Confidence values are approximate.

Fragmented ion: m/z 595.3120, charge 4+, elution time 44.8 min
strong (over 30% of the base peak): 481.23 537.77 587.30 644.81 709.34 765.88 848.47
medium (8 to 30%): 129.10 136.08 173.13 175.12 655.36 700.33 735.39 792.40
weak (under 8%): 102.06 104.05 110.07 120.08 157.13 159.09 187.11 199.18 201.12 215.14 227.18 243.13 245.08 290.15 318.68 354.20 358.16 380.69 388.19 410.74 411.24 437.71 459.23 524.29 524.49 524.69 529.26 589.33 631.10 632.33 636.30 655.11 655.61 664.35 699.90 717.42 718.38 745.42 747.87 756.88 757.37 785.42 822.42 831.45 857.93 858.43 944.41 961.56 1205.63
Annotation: [(102.06, "Imm-E"), (104.05, "Imm-M"), (136.08, "Imm-Y"), (173.13, "LS-CO internal"), (175.12, "y1"), (199.18, "LL-CO internal"), (201.12, "LS internal"), (215.14, "LE-CO internal"), (227.18, "LL internal"), (243.13, "LE internal"), (245.08, "ED internal"), (290.15, "y2"), (358.16, "LED internal"), (380.69, "y7++"), (437.71, "y8++"), (481.23, "y9++"), (529.26, "y10-NH3++"), (537.77, "y10++"), (587.30, "y11++"), (636.30, "y12-NH3++"), (644.81, "y12++"), (664.35, "b5"), (700.33, "y13-H2O++"), (709.34, "y13++"), (735.39, "b6"), (757.37, "y14-NH3++"), (765.88, "y14++"), (822.42, "y15++"), (848.47, "b7"), (857.93, "y16++"), (858.43, "y16++ isotope"), (944.41, "y9-NH3"), (1205.63, "b10")]
Sequence: MKQYLALLEDVLSNGAGREDR
Confidence: 0.98
Chemical formula: C101H168N30O34S
Theoretical neutral mass: 2377.2060 Da
Protein: Thymidylate synthase (thyA, B2UP71)
Residues: 1-21
Measured neutral mass: 2377.219 Da
Order not shown by the fragments: M1-L5, G15-E19

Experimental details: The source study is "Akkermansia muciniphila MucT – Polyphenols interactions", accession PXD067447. The biological source of the sample is Akkermansia muciniphila ATCC BAA-835. The sample: strain: MucT (ATCC BAA-835); material: cells; medium: basal medium; treatment: vehicle control; time: 21 h. Digestion of the proteins employed trypsin. The fragmentation method was HCD, and the measurements were made on Orbitrap Exploris 480.